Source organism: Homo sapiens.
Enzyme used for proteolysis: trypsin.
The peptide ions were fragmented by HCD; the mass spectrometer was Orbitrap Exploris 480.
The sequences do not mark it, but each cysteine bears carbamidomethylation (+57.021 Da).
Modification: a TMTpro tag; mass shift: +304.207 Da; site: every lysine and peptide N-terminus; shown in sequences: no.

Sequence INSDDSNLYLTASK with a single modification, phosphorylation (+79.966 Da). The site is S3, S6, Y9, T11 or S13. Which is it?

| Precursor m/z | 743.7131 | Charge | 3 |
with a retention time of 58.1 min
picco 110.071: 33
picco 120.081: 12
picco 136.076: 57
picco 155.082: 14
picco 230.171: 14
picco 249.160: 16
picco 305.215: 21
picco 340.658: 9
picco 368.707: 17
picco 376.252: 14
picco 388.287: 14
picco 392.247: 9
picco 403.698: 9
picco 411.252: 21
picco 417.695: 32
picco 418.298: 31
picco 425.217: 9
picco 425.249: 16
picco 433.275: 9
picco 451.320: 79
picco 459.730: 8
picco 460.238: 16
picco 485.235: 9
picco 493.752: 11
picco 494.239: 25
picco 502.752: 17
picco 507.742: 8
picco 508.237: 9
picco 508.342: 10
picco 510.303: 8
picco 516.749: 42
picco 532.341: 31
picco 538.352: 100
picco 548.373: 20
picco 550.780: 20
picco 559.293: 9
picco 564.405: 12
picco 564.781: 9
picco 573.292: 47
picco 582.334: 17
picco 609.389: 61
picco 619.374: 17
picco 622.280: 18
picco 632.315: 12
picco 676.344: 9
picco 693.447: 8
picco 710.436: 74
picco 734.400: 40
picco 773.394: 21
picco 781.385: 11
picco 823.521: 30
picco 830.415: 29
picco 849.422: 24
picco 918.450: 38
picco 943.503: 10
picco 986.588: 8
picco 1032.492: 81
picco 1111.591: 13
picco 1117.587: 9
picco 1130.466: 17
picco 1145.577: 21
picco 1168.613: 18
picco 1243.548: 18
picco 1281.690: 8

Checked against b3+ at 619.374, b4+ at 734.400 and b5+ at 849.422: S6 fits, no fit for S3. S6, not Y9, is consistent with y6+ at 986.588, b7+ at 1130.466 and b8+ at 1243.548. S6, not T11, is consistent with y4+ at 710.436, y5+ at 823.521 and b8+ at 1243.548. The modification is placed on S6, which gives INSDDS[Phospho]NLYLTASK.

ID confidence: high, 99%
Labelled peaks:
  136.076 imm. Y
  305.215 whole tag
  418.298 b1+
  451.320 y1+
  532.341 b2+
  538.352 y2+
  609.389 y3+
  619.374 b3+
  710.436 y4+
  734.400 b4+
  823.521 y5+
  849.422 b5+
  918.450 b6-H3PO4+
  986.588 y6+
  1032.492 b7-H3PO4+
  1130.466 b7+
  1145.577 b8-H3PO4+
  1243.548 b8+